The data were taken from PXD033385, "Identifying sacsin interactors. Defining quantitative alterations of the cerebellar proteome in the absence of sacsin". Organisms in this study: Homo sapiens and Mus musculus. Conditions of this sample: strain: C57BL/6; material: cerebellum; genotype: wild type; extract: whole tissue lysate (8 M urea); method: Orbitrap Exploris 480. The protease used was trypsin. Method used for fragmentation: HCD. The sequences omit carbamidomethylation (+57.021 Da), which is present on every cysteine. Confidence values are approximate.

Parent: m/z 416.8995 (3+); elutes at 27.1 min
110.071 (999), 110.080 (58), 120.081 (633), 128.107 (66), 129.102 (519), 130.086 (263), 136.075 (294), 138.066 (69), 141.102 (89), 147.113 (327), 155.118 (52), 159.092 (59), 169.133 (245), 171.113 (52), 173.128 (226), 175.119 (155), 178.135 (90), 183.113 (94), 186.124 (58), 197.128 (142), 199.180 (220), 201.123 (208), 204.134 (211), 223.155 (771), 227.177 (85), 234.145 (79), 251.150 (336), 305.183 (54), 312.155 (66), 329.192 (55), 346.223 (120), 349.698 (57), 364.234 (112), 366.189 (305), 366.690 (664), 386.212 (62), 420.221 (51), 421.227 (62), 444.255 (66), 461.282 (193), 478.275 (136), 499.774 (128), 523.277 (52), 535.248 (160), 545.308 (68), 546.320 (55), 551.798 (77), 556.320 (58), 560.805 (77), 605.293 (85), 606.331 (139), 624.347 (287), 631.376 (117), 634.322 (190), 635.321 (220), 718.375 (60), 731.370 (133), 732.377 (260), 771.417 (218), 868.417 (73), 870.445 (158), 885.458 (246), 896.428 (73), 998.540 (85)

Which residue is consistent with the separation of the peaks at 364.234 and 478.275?
The two peaks differ by 114.041; this matches asparagine (N), residue mass 114.043.

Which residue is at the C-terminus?
Residue: lysine (K).

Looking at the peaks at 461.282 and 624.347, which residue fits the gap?
The observed gap, 163.065, agrees with the residue mass of tyrosine (Y), 163.063.

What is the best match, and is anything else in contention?
HILNFYRTGK
Reliability: 99%

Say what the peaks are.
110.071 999 immonium H
110.080 58 ?
120.081 633 immonium F
128.107 66 ?
129.102 519 y1-H2O
130.086 263 y1-NH3
136.075 294 immonium Y
138.066 69 ?
141.102 89 ?
147.113 327 y1
155.118 52 ?
159.092 59 ?
169.133 245 ?
171.113 52 ?
173.128 226 ?
175.119 155 ?
178.135 90 ?
183.113 94 ?
186.124 58 y2-H2O
197.128 142 ?
199.180 220 int. IL-CO
201.123 208 ?
204.134 211 y2
223.155 771 a2
227.177 85 int. IL
234.145 79 ?
251.150 336 b2
305.183 54 y3
312.155 66 ?
329.192 55 ?
346.223 120 b3-H2O
349.698 57 ?
364.234 112 b3
366.189 305 ?
366.690 664 ?
386.212 62 y6++
420.221 51 ?
421.227 62 ?
444.255 66 y4-NH3
461.282 193 y4
478.275 136 b4
499.774 128 y8++
523.277 52 b8++
535.248 160 ?
545.308 68 ?
546.320 55 ?
551.798 77 b9++
556.320 58 y9++
560.805 77 ?
605.293 85 ?
606.331 139 y5-H2O
624.347 287 y5
631.376 117 ?
634.322 190 ?
635.321 220 ?
718.375 60 ?
731.370 133 ?
732.377 260 ?
771.417 218 y6
868.417 73 ?
870.445 158 ?
885.458 246 y7
896.428 73 ?
998.540 85 y8
Likely co-fragmented peptide: VPVDWSK [z=2] - 197.128 [b2] | 234.145 [y2] | 420.221 [y3] | 535.248 [y4] | 634.322 [y5] | 731.370 [y6]